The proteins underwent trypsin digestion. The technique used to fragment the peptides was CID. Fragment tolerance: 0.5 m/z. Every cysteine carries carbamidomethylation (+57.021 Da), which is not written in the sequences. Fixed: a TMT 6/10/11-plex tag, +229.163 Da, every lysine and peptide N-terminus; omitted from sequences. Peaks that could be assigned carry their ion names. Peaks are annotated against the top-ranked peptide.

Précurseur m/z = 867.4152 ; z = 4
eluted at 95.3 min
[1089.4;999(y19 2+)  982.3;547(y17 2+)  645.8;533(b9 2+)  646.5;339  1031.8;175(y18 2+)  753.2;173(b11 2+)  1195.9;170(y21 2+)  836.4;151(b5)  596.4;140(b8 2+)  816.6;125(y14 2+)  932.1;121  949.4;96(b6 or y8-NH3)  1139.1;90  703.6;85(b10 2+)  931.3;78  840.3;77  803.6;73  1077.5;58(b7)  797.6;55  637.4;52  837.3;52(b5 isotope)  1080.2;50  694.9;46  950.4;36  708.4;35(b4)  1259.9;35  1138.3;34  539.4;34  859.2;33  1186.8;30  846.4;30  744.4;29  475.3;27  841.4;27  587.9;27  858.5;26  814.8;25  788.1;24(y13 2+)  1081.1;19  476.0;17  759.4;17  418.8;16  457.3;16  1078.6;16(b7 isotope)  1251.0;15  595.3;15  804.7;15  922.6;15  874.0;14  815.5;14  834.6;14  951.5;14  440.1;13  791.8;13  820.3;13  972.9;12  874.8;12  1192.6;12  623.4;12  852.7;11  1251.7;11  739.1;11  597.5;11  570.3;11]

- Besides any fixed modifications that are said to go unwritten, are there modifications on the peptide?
  Modifications to report: none.

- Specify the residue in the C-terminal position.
  Arginine (R).

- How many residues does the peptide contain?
  Peptide length = 28 residues.

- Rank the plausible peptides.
  1. DYSLQIQNVDVTDDGPYTCSVQTQHTPR, very strong, 99%

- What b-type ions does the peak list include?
  b4, b5, b7, b8, b9, b10 and b11.

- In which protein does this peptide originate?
  Neuronal growth regulator 1 (Negr1, Q80Z24), residues 94 to 121.

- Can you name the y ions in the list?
  y13, y14, y17, y18, y19 and y21.